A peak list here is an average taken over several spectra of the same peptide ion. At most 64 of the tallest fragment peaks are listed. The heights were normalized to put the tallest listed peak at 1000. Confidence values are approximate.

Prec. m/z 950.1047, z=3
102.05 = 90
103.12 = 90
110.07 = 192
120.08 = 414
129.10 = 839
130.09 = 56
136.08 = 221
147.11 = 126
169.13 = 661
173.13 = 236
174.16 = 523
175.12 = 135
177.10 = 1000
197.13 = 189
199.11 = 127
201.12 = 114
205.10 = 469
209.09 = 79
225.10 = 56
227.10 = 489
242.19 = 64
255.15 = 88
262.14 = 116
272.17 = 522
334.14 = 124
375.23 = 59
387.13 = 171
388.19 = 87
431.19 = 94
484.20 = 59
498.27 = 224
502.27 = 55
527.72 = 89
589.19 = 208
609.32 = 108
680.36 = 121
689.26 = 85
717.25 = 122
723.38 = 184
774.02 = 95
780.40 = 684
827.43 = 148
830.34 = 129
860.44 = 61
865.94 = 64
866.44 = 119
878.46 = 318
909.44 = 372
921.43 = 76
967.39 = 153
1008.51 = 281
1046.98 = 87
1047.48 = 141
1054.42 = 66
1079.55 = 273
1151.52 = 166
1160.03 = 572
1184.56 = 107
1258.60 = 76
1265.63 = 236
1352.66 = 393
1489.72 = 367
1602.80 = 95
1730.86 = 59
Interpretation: GFEPVPEC[+57.0215]SDGAIHSWAVEGPQPEPR 99%
Modifications: carbamidomethylation on C8; Backbone bonds with an ion: 18 of 25; Stretches of unproven order: G1-F2, P6-E7, C8-D10, G11-A12, P21-Q22, P23-E24
Fragment assignments:
177.10	a2
780.40	y7
169.13	internal PV-CO
1160.03	y21 2+
272.17	y2
227.10	internal EP
205.10	b2
120.08	Imm-F
1352.66	y12
909.44	y8
1489.72	y13
1008.51	y9
1079.55	y10
1265.63	y11
498.27	y4
589.19	internal PEC[+57.0215]SD
110.07	Imm-H
197.13	internal PV
723.38	y6
387.13	internal PEC[+57.0215]
1151.52	y21-NH3 2+
1047.48	y19 2+ isotope
175.12	y1
199.11	internal EP-CO
334.14	b3
866.44	y16 2+ isotope
1602.80	y14
431.19	b4
102.05	Imm-E
255.15	y2-NH3
1046.98	y19 2+
209.09	internal EP-H2O
865.94	y16 2+
1730.86	y16
225.10	internal HS

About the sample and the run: The sample under study is from Homo sapiens. The fragmentation method was HCD.